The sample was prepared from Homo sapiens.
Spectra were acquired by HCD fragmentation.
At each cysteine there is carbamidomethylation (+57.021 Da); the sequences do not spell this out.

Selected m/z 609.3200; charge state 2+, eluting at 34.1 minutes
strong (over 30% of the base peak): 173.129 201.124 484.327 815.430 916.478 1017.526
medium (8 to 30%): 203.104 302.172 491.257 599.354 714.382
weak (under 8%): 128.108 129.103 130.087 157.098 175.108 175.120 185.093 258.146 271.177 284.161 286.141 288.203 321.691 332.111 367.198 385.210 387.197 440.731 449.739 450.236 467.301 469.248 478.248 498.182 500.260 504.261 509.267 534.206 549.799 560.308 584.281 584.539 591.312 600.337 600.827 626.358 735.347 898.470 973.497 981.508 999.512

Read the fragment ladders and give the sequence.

The precursor, m/z 609.3200 with charge state 2+, has neutral mass 1216.625 Da.

y-ion series, C-terminus onward, starting at 19.018 (water plus a proton):
y1 175.120: +156.102 = R
y2 288.203: +113.083 = L/I
y4 484.327: +196.124 = possibly P + V (order not shown)
y5 599.354: +115.027 = D
y6 714.382: +115.028 = D
y7 815.430: +101.048 = T
y8 916.478: +101.048 = T
y9 1017.526: +101.048 = T
Gap from the last y ion to MH+: 200.11 = possibly L/I + S, or T + V (order not shown)

We read the b series from the N-terminus, starting from a proton (1.007):
b2 201.124: +200.117 = possibly L/I + S, or T + V (order not shown)
b3 302.172: +101.048 = T

What the steps support is [gap 200.117]TTTDD[gap 196.124]LR; they leave the rest open. Each L may be isoleucine.

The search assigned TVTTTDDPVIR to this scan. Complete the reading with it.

Gap 200.117 -> TV (200.116)
Gap 196.124 -> PV (196.121)
Total: 1216.630 Da calculated, 1216.625 Da from the precursor.

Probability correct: 90%
Peak labels:
175.120  y1
288.203  y2
484.327  y4
599.354  y5
714.382  y6
815.430  y7
916.478  y8
1017.526  y9
509.267  y9++
201.124  b2
302.172  b3
271.177  y2-NH3
467.301  y4-NH3
898.470  y8-H2O
449.739  y8-H2O++
999.512  y9-H2O
500.260  y9-H2O++
549.799  y10-H2O++
284.161  b3-H2O
385.210  b4-H2O
173.129  a2
175.108  int TT-CO
185.093  int TT-H2O
203.104  int TT
332.111  int TDD